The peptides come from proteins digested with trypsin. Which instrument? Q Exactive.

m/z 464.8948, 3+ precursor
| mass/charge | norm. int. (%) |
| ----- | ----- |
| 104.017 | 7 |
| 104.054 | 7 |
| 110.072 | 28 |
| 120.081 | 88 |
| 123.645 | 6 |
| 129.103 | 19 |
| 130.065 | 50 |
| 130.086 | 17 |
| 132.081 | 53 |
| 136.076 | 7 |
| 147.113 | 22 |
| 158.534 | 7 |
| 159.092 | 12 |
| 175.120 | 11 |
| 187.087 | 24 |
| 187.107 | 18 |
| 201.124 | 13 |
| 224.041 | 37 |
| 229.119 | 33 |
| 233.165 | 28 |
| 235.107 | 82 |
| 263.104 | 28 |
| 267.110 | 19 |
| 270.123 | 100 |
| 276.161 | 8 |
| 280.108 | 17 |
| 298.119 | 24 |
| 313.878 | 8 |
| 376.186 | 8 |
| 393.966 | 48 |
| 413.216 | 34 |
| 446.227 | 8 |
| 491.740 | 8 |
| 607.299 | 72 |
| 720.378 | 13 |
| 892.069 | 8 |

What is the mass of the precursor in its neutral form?
Subtract 1.00728 from the m/z and multiply the result by 3: 1391.663 Da.

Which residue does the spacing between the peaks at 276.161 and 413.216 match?
The interval measures 137.055 and matches histidine (H), residue mass 137.059.

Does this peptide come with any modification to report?
Yes. Modification entry: cyclisation to pyroglutamate on the N-terminus.

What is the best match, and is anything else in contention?
(pyro)-QWIDFIGHHEK, high, 99%

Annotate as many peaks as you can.
110.072 imm. H, 120.081 imm. F, 129.103 y1-H2O, 130.086 y1-NH3, 147.113 y1, 159.092 imm. W, 201.124 int(ID-CO), 229.119 int(ID), 235.107 int(DF-CO), 263.104 int(DF), 267.110 int(HE), 270.123 a2, 276.161 y2, 280.108 b2-H2O, 298.119 b2, 376.186 int(IDF), 413.216 y3, 491.740 y8++, 607.299 y5, 720.378 y6

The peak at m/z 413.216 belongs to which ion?
Ion y3 is the peak at m/z 413.216: the last 3 residues (HEK), charge 1+.

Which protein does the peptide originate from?
Uncharacterized protein YuaE (yuaE, O32078), residues 136 to 146.